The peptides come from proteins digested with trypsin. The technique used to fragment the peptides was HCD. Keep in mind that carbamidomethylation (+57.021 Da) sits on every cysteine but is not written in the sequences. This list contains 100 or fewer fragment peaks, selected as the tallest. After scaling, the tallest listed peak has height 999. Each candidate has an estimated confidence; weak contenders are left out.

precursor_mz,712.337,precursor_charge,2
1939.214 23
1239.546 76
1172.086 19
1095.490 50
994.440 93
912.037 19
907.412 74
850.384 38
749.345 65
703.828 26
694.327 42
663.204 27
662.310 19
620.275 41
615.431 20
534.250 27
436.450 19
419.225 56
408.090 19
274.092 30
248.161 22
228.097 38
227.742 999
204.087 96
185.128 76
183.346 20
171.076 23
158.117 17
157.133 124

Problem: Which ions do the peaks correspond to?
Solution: 248.161 y2, 419.225 y4, 534.250 y5, 662.310 y6, 749.345 y7, 850.384 y8, 907.412 y9, 994.440 y10, 1095.490 y11, 1239.546 y13, 620.275 y13++, 185.128 b2, 157.133 a2, 703.828 precursor-NH3++

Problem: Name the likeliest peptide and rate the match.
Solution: ALGSTSGTSQDGNTK
ID confidence: 99%
Other candidates: none

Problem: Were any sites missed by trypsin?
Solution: No, none.

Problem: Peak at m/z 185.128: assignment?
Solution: m/z 185.128 is assigned as b2, that is, the first 2 residues (AL), charge 1+.

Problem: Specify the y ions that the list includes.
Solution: y2, y4, y5, y6, y7, y8, y9, y10, y11 and y13.